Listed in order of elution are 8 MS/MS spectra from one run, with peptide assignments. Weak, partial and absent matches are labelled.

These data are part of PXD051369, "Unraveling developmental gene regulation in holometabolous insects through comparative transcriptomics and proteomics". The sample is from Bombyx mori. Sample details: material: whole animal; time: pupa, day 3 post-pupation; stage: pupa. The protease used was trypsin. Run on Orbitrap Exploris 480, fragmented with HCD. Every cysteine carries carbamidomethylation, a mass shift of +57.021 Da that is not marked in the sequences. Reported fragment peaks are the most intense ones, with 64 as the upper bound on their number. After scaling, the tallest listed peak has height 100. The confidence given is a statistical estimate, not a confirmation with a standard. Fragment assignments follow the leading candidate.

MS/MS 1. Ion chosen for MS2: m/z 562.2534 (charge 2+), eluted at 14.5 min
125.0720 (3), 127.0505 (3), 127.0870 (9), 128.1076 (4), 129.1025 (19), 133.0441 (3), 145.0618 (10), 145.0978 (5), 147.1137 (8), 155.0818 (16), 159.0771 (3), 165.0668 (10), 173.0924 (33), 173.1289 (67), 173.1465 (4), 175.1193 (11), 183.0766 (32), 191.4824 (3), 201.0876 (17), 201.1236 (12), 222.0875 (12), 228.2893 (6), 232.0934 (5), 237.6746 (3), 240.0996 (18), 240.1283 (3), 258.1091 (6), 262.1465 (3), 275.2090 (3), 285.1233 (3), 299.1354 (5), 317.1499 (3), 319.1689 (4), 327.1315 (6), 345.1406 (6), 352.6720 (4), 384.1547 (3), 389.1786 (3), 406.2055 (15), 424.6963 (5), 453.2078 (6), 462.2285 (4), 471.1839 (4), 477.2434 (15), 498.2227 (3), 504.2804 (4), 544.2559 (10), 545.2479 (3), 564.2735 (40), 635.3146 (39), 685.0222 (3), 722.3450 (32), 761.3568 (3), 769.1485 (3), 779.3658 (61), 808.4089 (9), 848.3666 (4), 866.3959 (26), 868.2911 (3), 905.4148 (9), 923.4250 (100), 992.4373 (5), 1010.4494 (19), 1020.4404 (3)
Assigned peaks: {"175.1193": "y1", "319.1689": "y3", "406.2055": "y4", "477.2434": "y5", "564.2735": "y6", "635.3146": "y7", "722.3450": "y8", "779.3658": "y9", "866.3959": "y10", "923.4250": "y11", "1010.4494": "y12", "201.0876": "b2", "258.1091": "b3", "345.1406": "b4", "389.1786": "y4-NH3", "352.6720": "y8-H2O²⁺", "761.3568": "y9-H2O", "424.6963": "y10-H2O²⁺", "905.4148": "y11-H2O", "453.2078": "y11-H2O²⁺", "992.4373": "y12-H2O", "183.0766": "b2-H2O", "240.0996": "b3-H2O", "327.1315": "b4-H2O", "384.1547": "b5-H2O", "471.1839": "b6-H2O", "173.0924": "a2", "127.0505": "int(SG-H2O)", "145.0618": "int(SG)", "159.0771": "int(SA)", "232.0934": "int(SGS)"}
Sequences that fit:
* [Acetyl]-ASGSGSASASGSR 80%
Precursor neutral mass: 1122.492 Da

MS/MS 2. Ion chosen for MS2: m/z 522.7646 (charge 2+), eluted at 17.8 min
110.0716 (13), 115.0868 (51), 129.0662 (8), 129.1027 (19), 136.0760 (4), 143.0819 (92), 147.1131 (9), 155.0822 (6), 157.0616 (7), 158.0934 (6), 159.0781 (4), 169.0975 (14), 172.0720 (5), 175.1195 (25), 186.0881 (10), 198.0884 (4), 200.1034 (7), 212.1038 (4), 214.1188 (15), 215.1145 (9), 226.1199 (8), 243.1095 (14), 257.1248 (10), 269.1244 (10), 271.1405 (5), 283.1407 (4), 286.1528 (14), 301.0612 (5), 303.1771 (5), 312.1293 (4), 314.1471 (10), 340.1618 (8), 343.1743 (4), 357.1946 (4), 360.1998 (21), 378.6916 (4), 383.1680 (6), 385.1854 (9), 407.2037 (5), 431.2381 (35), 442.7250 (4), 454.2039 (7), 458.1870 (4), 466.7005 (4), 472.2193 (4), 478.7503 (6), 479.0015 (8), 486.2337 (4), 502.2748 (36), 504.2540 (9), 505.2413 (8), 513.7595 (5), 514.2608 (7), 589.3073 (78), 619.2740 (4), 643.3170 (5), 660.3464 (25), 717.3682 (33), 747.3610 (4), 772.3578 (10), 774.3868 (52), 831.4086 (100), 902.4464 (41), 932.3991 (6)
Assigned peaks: {"175.1195": "y1", "303.1771": "y3", "360.1998": "y4", "431.2381": "y5", "502.2748": "y6", "589.3073": "y7", "660.3464": "y8", "717.3682": "y9", "774.3868": "y10", "831.4086": "y11", "902.4464": "y12", "143.0819": "b2", "214.1188": "b3", "271.1405": "b4", "385.1854": "b6", "158.0934": "y1-NH3", "286.1528": "y3-NH3", "343.1743": "y4-NH3", "643.3170": "y8-NH3", "378.6916": "y10-H2O²⁺", "407.2037": "y11-H2O²⁺", "442.7250": "y12-H2O²⁺", "115.0868": "a2", "513.7595": "p-H2O²⁺", "129.0662": "int(AG)", "159.0781": "int(AS)", "172.0720": "int(GGG)", "186.0881": "int(AGG)", "200.1034": "int(AAG)", "243.1095": "int(AGGG)", "257.1248": "int(AAGG)"}
Sequences that fit:
* AAAGGGASAAGGAR 99%
Error: +3.7 ppm
Cleavages seen: 11 of 13
Precursor neutral mass: 1043.515 Da

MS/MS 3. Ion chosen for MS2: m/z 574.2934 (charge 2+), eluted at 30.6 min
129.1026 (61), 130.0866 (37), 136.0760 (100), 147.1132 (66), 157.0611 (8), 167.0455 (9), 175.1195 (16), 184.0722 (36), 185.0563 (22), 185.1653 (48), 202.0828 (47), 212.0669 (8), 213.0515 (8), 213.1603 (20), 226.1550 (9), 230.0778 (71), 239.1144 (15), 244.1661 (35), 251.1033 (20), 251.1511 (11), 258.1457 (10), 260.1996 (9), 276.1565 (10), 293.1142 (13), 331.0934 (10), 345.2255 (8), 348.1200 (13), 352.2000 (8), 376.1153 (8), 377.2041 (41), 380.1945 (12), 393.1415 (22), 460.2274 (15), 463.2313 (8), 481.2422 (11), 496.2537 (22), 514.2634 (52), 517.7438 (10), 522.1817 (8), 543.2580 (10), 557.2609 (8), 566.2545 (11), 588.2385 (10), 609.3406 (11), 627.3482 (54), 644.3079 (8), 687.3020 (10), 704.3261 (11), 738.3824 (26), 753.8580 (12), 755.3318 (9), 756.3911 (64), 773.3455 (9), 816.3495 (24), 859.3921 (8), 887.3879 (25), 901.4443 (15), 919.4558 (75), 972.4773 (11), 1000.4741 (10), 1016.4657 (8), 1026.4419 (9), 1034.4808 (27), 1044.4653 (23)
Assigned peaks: {"147.1132": "y1", "260.1996": "y2", "588.2385": "b5", "687.3020": "b6", "816.3495": "b7", "887.3879": "b8", "1000.4741": "b9", "129.1026": "y1-H2O", "130.0866": "y1-NH3", "859.3921": "a8", "972.4773": "a9"}
Sequences that fit:
* RSDDNVEALK picked at isotope +1 80%
Precursor neutral mass: 1146.572 Da (M+1 peak)

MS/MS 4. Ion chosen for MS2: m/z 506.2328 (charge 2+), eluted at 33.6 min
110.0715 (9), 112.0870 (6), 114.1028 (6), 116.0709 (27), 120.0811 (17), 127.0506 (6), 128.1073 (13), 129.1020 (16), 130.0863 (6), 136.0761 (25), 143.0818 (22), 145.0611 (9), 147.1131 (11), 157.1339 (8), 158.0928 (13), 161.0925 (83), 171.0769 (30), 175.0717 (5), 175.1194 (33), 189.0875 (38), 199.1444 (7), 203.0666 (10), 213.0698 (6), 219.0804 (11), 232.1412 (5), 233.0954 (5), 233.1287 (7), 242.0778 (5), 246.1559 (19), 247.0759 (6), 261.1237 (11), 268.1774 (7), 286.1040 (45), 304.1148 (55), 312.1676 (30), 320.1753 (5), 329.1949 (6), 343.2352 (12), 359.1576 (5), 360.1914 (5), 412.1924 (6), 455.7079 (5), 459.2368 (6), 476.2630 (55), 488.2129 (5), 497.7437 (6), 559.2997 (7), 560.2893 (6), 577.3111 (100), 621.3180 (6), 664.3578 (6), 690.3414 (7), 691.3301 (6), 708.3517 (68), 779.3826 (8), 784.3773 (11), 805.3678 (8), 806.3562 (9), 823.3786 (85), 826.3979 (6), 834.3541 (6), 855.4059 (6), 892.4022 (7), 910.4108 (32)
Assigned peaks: {"175.1194": "y1", "246.1559": "y2", "476.2630": "y4", "577.3111": "y5", "708.3517": "y6", "823.3786": "y7", "412.1924": "y7²⁺", "910.4108": "y8", "455.7079": "y8²⁺", "189.0875": "b2", "304.1148": "b3", "158.0928": "y1-NH3", "459.2368": "y4-NH3", "559.2997": "y5-H2O", "560.2893": "y5-NH3", "690.3414": "y6-H2O", "691.3301": "y6-NH3", "805.3678": "y7-H2O", "806.3562": "y7-NH3", "892.4022": "y8-H2O", "171.0769": "b2-H2O", "286.1040": "b3-H2O", "161.0925": "a2", "175.0717": "int(SD-CO)", "203.0666": "int(SD)", "219.0804": "int(DM-CO)", "233.0954": "int(MT)", "247.0759": "int(DM)", "112.0870": "R-NH3 immonium"}
Sequences that fit:
* TSDMTVMAR 75%
Precursor neutral mass: 1010.451 Da

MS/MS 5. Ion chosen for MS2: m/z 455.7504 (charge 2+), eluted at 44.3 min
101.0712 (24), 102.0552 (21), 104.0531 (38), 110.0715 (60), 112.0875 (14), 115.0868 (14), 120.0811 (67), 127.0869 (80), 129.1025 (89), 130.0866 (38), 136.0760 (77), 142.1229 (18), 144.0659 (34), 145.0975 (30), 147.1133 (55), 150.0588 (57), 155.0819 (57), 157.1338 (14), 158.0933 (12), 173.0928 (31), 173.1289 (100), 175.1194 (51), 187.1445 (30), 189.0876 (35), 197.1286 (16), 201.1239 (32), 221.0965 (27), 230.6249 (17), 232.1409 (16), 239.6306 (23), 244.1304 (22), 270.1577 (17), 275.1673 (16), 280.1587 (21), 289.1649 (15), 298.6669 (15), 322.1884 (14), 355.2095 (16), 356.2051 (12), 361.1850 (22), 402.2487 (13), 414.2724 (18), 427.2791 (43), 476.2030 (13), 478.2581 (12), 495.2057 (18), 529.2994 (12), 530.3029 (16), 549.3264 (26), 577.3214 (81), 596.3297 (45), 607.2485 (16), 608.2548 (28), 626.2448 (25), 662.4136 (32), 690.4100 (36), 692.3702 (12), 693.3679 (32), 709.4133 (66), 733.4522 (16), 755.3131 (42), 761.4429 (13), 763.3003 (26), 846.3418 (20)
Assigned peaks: {"150.0588": "y1", "221.0965": "y2", "478.2581": "b4", "239.6306": "b4²⁺", "577.3214": "b5", "289.1649": "b5²⁺", "690.4100": "b6", "761.4429": "b7", "230.6249": "b4-H2O²⁺", "280.1587": "b5-H2O²⁺", "549.3264": "a5", "662.4136": "a6", "733.4522": "a7", "104.0531": "M immonium", "110.0715": "H immonium", "112.0875": "R-NH3 immonium"}
Sequences that fit:
* RHPSVLAM 90%
Error: +0.9 ppm
Cleavages seen: 4 of 7
Precursor neutral mass: 909.486 Da

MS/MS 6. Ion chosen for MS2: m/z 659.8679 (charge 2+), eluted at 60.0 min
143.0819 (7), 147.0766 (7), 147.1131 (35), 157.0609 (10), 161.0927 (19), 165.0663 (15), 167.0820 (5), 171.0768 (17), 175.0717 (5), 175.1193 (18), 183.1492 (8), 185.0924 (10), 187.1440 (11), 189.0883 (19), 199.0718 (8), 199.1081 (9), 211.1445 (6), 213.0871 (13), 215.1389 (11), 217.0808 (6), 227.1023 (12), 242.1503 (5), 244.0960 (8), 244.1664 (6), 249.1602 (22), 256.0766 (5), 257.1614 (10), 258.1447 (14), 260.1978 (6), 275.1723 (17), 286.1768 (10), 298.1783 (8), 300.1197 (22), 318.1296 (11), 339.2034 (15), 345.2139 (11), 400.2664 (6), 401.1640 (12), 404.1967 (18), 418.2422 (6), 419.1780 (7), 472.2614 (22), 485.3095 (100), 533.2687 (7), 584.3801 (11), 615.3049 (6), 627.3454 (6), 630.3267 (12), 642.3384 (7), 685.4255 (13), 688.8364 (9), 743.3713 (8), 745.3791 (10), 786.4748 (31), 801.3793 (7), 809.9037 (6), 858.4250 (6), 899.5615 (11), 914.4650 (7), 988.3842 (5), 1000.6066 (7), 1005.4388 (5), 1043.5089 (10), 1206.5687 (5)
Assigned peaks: {"147.1131": "y1", "275.1723": "y2", "485.3095": "y4", "584.3801": "y5", "685.4255": "y6", "786.4748": "y7", "899.5615": "y8", "1000.6066": "y9", "189.0883": "b2", "318.1296": "b3", "419.1780": "b4", "257.1614": "y2-H2O", "258.1447": "y2-NH3", "171.0768": "b2-H2O", "300.1197": "b3-H2O", "401.1640": "b4-H2O", "615.3049": "b6-H2O", "161.0927": "a2", "183.1492": "int(PI-CO)", "187.1440": "int(TL-CO)", "199.0718": "int(SE-H2O)", "211.1445": "int(PI)", "215.1389": "int(TL)", "217.0808": "int(SE)", "242.1503": "int(IQ)", "298.1783": "int(TVP)", "339.2034": "int(PIQ)"}
Sequences that fit:
* TSETLTTVPIQK picked at isotope +1 99%
Cleavages seen: 9 of 11
Precursor neutral mass: 1317.721 Da (M+1 peak)

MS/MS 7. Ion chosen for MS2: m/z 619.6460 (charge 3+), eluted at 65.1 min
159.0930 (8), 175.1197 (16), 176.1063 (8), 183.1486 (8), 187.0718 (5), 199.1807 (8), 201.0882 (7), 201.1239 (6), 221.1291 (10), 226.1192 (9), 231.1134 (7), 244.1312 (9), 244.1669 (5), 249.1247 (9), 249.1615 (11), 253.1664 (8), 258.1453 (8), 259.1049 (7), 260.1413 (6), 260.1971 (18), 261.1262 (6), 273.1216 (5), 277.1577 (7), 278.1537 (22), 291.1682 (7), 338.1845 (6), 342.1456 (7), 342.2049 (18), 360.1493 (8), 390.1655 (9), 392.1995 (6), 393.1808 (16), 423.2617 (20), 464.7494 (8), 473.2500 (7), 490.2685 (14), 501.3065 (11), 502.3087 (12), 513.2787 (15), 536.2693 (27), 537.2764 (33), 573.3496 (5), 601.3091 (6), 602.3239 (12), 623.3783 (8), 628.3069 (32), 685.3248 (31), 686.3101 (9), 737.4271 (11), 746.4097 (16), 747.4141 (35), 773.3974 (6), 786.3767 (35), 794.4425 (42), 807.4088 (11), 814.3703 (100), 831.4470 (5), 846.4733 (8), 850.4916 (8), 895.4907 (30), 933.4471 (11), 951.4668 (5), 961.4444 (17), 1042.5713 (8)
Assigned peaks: {"260.1971": "y2", "423.2617": "y3", "623.3783": "y5", "737.4271": "y6", "794.4425": "y7", "895.4907": "y8", "513.2787": "b4", "628.3069": "b5", "685.3248": "b6", "814.3703": "b7", "961.4444": "b8", "253.1664": "b2-NH3", "786.3767": "a7", "933.4471": "a8", "259.1049": "int(GNS)", "273.1216": "int(TGN)", "360.1493": "int(TGNS)"}
Sequences that fit:
* LRENDGEFTGNSLYIK picked at isotope +1 99%
Cleavages seen: 10 of 15
Precursor neutral mass: 1855.916 Da (M+1 peak)

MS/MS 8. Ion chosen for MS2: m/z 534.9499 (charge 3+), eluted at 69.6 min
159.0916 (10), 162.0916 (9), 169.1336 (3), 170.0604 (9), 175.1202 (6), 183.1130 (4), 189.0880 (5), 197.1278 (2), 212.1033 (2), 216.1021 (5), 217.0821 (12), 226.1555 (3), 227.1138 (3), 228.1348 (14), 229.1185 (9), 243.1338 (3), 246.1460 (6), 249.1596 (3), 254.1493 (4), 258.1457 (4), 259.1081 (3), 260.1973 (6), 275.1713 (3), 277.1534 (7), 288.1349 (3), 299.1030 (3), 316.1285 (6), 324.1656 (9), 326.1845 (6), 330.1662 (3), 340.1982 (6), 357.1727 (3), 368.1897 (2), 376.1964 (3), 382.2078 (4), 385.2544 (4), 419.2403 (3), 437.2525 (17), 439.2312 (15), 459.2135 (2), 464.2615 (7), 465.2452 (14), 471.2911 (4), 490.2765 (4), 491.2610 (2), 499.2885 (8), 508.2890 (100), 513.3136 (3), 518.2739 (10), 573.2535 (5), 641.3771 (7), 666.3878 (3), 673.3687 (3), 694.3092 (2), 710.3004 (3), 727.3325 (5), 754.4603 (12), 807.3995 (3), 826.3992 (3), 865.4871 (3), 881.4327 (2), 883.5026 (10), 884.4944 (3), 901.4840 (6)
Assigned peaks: {"275.1713": "y2", "471.2911": "y4", "673.3687": "b5", "901.4840": "b7", "258.1457": "y2-NH3", "385.2544": "a3"}
Sequences that fit:
* [Acetyl]-ITRPYLDACPVQK 35%
Precursor neutral mass: 1601.828 Da